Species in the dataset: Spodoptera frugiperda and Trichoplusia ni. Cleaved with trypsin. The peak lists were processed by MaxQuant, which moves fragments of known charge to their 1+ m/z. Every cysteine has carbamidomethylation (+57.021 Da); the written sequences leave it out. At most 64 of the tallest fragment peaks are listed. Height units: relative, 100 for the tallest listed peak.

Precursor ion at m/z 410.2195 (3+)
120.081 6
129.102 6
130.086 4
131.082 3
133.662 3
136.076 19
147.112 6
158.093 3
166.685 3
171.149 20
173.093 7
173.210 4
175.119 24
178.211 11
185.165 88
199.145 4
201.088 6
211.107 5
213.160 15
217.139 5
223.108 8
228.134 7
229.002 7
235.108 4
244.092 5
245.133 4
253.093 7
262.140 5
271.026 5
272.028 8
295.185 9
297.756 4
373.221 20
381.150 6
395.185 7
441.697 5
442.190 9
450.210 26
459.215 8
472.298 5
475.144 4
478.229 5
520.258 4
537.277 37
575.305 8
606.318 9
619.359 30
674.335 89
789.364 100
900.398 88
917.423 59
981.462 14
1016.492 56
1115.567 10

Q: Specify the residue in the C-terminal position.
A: R, that is, arginine.

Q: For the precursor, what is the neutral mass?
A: From (m/z − 1.00728) × 3 we get 1227.637 Da.

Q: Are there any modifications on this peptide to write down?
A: No reportable modification.

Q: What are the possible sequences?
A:
1. LVVQDHQSFR: 0.99

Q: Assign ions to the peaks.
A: 789.364 -> y6 | 674.335 -> y5 | 900.398 -> y7-NH3 | 185.165 -> a2 | 917.423 -> y7 | 1016.492 -> y8 | 537.277 -> y4 | 450.210 -> y7-H2O(2+) | 175.119 -> y1 | 171.149 -> int(VV-CO) | 213.160 -> b2 | 1115.567 -> y9 | 459.215 -> y7(2+) | 395.185 -> y6(2+) | 228.134 -> int(VQ) | 253.093 -> int(DH) | 381.150 -> int(QDH) | 120.081 -> imm(F) | 244.092 -> int(QD) | 199.145 -> int(VV) | 235.108 -> int(SF) | 158.093 -> y1-NH3

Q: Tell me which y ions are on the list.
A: y1, y4, y5, y6, y7, y8 and y9.

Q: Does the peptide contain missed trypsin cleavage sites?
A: None.

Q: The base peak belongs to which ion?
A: Ion y6 is the peak at m/z 789.364: the last 6 residues (DHQSFR), charge 1+.

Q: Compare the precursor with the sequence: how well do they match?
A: Compared with the calculated m/z (410.2193), the error amounts to +0.5 ppm.